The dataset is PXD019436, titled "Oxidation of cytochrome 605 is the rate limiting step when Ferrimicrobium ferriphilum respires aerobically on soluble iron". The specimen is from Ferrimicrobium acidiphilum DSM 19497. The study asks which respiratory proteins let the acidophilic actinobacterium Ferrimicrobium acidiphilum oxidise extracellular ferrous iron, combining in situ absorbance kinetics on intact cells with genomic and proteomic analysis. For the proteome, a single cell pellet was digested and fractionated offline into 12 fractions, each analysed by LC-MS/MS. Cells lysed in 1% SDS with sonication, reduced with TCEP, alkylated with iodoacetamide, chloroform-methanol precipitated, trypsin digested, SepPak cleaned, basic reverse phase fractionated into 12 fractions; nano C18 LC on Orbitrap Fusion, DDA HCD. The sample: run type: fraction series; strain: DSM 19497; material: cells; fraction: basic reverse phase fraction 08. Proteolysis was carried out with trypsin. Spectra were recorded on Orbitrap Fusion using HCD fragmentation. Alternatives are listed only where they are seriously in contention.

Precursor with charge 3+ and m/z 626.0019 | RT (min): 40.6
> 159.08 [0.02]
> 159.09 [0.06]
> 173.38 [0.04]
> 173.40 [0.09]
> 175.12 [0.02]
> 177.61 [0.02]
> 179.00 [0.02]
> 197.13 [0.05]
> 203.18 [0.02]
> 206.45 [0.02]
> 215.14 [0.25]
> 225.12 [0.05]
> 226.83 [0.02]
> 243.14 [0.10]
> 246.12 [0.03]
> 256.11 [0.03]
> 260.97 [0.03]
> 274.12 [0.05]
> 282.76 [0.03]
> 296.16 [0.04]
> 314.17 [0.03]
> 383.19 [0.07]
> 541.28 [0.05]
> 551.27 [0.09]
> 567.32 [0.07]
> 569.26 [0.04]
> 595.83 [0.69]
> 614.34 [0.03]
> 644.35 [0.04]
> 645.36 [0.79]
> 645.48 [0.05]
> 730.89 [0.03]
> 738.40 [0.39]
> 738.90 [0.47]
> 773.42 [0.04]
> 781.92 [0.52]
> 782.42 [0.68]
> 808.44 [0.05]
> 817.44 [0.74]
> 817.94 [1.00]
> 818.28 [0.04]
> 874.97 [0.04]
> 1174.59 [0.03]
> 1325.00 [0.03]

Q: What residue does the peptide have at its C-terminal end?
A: Residue: arginine (R).

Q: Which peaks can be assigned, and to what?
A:
m/z 175.12: y1
m/z 644.35: y5
m/z 567.32: y9++
m/z 595.83: y10++
m/z 645.36: y11++
m/z 738.40: y12++
m/z 781.92: y13++
m/z 817.44: y14++
m/z 243.14: b2
m/z 314.17: b3
m/z 808.44: y14-H2O++
m/z 225.12: b2-H2O
m/z 296.16: b3-H2O
m/z 383.19: b4-H2O
m/z 215.14: a2
m/z 159.08: internal AS
m/z 246.12: internal SW-CO
m/z 274.12: internal SW
m/z 159.09: immonium W
m/z 738.90: y12++ isotope
m/z 782.42: y13++ isotope
m/z 817.94: y14++ isotope

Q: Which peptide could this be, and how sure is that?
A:
* ELASWVGSVFRPIQMR	0.99

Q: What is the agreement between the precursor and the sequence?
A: The theoretical value, m/z 626.0015, yields a relative error of +0.7 ppm.

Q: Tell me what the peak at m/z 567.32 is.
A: Ion y9++ is the peak at m/z 567.32: the last 9 residues (SVFRPIQMR), charge 2+.

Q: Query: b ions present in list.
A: b2 and b3.

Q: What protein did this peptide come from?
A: SEC-C motif protein (FEAC_18260, A0A0D8FU32), residues 617 to 632.